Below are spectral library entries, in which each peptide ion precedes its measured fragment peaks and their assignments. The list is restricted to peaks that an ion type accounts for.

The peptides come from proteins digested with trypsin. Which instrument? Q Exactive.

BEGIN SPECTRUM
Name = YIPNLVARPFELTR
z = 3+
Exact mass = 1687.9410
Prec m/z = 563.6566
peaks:
175.118, 4.67 (y1+)
212.102, 10.71 (internal PN)
249.158, 36.56 (a2+)
325.186, 1.33 (internal IPN)
389.249, 1.16 (y3+)
471.603, 16.54 (y12+++)
495.279, 12.96 (y8++)
544.812, 9.91 (y9++)
601.354, 19.09 (y10++)
658.376, 21.82 (y11++)
706.902, 100.00 (y12++)
762.411, 2.44 (y6+)
END SPECTRUM
Match probability: 99%

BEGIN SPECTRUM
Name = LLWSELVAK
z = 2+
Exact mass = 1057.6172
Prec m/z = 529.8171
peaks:
147.112, 4.97 (y1+)
159.091, 37.16 (immonium W)
199.179, 100.00 (a2+)
218.148, 13.14 (y2+)
227.174, 22.02 (b2+)
317.216, 12.89 (y3+)
330.164, 10.81 (internal SEL)
385.150, 1.40 (internal WSE-H2O)
403.159, 7.27 (internal WSE)
408.215, 17.08 (y7-NH3++)
429.231, 5.19 (internal SELV)
430.300, 6.39 (y4+)
516.242, 9.08 (internal LWSE)
559.339, 5.65 (y5+)
646.373, 41.70 (y6+)
832.451, 94.46 (y7+)
945.533, 8.98 (y8+)
END SPECTRUM
Match probability: 99%

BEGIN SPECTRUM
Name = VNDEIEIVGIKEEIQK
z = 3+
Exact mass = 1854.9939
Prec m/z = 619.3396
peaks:
147.112, 9.35 (y1+)
185.164, 7.80 (internal IV-CO)
197.091, 26.81 (b2-NH3+)
213.158, 8.43 (internal IV)
214.117, 42.40 (b2+)
215.138, 31.73 (internal EI-CO)
217.081, 7.88 (internal DE-CO)
230.076, 17.44 (internal ND)
243.132, 35.61 (internal EI)
245.075, 30.81 (internal DE)
359.118, 20.67 (internal NDE)
487.199, 19.62 (internal DEIE)
522.304, 8.23 (y9++)
578.847, 25.89 (y10++)
643.367, 54.67 (y11++)
699.908, 78.21 (y12++)
764.428, 16.21 (y13++)
774.430, 40.42 (y6+)
821.945, 70.09 (y14++)
878.963, 68.70 (y15++)
944.533, 100.00 (y8+)
1043.603, 65.16 (y9+)
1156.687, 15.68 (y10+)
1285.722, 8.31 (y11+)
END SPECTRUM
Match probability: 99%

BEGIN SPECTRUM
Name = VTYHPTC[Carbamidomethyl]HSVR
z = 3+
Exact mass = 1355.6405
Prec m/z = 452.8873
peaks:
173.128, 20.04 (a2+)
175.118, 21.67 (y1+)
201.123, 7.55 (b2+)
235.118, 11.11 (internal HP)
273.134, 5.18 (internal YH-CO)
301.129, 35.27 (internal YH)
361.217, 13.20 (y3+)
402.176, 24.78 (internal TYH)
428.707, 43.13 (y7++)
488.230, 10.29 (y8-H2O++)
497.236, 25.80 (y8++)
498.277, 4.51 (y4+)
629.292, 13.14 (y10++)
658.309, 5.68 (y5+)
759.356, 11.77 (y6+)
856.407, 100.00 (y7+)
END SPECTRUM
Match probability: 99%